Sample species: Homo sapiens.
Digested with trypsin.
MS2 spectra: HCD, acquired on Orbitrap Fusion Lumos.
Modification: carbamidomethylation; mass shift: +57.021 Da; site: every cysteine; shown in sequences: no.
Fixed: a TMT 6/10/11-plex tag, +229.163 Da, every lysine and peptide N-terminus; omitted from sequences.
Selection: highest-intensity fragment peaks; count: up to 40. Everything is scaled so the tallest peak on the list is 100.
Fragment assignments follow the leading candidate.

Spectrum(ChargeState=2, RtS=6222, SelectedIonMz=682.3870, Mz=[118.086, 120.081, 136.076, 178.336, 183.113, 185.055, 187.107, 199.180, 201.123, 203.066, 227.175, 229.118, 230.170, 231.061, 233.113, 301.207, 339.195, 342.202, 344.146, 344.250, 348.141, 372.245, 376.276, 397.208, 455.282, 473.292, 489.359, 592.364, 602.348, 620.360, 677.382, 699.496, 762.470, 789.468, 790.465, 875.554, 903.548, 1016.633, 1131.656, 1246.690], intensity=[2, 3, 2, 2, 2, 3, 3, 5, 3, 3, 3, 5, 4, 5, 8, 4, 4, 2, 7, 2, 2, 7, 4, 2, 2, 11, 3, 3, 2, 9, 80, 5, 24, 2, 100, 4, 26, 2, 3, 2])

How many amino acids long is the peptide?
11 amino acid residues.

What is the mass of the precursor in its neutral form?
Take the m/z, subtract 1.00728, multiply what remains by 2, and you get 1362.759 Da.

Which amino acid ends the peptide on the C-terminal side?
Valine, symbol V.

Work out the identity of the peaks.
m/z 118.09: y1+ +V
m/z 233.11: y2+ +D
m/z 348.14: y3+ +D
m/z 301.21: b1+ +A
m/z 372.25: b2+ +A
m/z 473.29: b3+ +T
m/z 620.36: b4+ +F
m/z 677.38: b5+ +G
m/z 790.47: b6+ +L
m/z 903.55: b7+ +I
m/z 1016.63: b8+ +L
m/z 1131.66: b9+ +D
m/z 1246.69: b10+ +D
m/z 455.28: b3-H2O+
m/z 602.35: b4-H2O+
m/z 344.25: a2+
m/z 592.36: a4+
m/z 762.47: a6+
m/z 875.55: a7+
m/z 199.18: LI-CO internal
m/z 201.12: LD-CO internal
m/z 203.07: DD-CO internal
m/z 227.18: LI internal
m/z 229.12: LD internal
m/z 231.06: DD internal
m/z 342.20: ILD internal
m/z 344.15: LDD internal
m/z 120.08: immonium F
m/z 230.17: tag ion

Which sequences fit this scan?
AATFGLILDDV - 0.99